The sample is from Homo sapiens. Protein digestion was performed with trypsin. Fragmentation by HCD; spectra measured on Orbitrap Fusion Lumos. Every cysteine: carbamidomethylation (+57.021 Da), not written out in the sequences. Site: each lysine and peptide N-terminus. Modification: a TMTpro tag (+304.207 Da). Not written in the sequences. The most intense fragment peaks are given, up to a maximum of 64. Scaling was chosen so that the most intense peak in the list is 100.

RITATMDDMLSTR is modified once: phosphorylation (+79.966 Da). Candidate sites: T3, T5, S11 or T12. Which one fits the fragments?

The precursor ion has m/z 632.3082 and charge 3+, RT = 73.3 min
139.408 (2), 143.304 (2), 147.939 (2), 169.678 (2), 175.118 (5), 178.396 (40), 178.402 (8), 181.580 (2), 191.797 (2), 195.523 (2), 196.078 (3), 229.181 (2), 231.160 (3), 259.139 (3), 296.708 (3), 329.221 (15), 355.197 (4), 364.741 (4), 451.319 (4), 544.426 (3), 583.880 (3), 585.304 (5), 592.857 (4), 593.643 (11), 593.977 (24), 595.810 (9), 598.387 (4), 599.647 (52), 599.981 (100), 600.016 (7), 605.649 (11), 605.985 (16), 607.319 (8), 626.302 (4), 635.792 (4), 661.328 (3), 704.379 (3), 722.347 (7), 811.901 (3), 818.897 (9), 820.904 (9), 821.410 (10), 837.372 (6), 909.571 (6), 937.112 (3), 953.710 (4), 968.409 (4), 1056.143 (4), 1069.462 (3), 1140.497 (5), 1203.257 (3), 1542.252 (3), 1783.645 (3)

Site: T3. Peptide: RIT[Phospho]ATMDDMLSTR. Judged by y9 at 1069.462 and y10 at 1140.497, the fit is to T3 and not to T5. The observation of y5 at 607.319, y6 at 722.347 and y7 at 837.372 is consistent with T3 and inconsistent with S11. Agreement with y5 at 607.319, y6 at 722.347 and y7 at 837.372 is found for T3 but not for T12.

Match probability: 0.99
Labelled peaks: [(175.12, "y1"), (231.16, "b1 2+"), (259.14, "y2-NH3"), (329.22, "b3-H3PO4 2+"), (364.74, "b4-H3PO4 2+"), (595.81, "b8-H3PO4 2+"), (599.65, "precursor-H3PO4 3+"), (599.98, "precursor-H3PO4 3+ M+1"), (607.32, "y5"), (626.30, "precursor-H2O 3+"), (635.79, "b8-H2O 2+"), (661.33, "b9-H3PO4 2+"), (722.35, "y6"), (837.37, "y7"), (968.41, "y8"), (1069.46, "y9"), (1140.50, "y10")]